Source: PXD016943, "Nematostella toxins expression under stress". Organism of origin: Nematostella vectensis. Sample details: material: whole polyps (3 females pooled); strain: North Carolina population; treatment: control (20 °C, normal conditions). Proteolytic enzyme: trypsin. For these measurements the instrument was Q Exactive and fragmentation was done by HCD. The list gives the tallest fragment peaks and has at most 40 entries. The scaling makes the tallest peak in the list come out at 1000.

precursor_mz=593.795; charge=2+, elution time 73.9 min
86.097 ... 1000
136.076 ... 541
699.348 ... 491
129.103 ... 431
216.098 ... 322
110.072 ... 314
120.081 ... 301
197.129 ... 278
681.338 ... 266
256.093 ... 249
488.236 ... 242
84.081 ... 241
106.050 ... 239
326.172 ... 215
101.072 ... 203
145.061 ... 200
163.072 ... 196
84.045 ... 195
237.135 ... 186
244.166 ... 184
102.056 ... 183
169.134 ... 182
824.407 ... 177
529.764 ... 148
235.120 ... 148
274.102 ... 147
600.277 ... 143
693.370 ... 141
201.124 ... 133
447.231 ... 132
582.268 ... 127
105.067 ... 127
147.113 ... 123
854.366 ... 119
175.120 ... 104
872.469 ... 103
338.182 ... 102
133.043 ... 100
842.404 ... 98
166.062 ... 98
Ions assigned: 106.05 y1, 163.07 y2, 488.24 y5, 237.14 b2, 600.28 b5, 699.35 b6, 145.06 y2-H2O, 274.10 y3-H2O, 582.27 b5-H2O, 681.34 b6-H2O, 326.17 int. PVE, 84.05 E-H2O immonium, 102.06 E immonium, 110.07 H immonium, 120.08 F immonium
Best match: VHFDTVPVEGS
Estimated confidence: firm
Chemical formula: C53H79N13O18; Intensity explained: 39%; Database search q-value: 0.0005; From protein: Lipocalin/cytosolic fatty-acid binding domain-containing protein (NEMVEDRAFT_v1g170611, A7SH61); Position in protein: 101-111; Organism: Nematostella vectensis; Observed mass: 1185.575 Da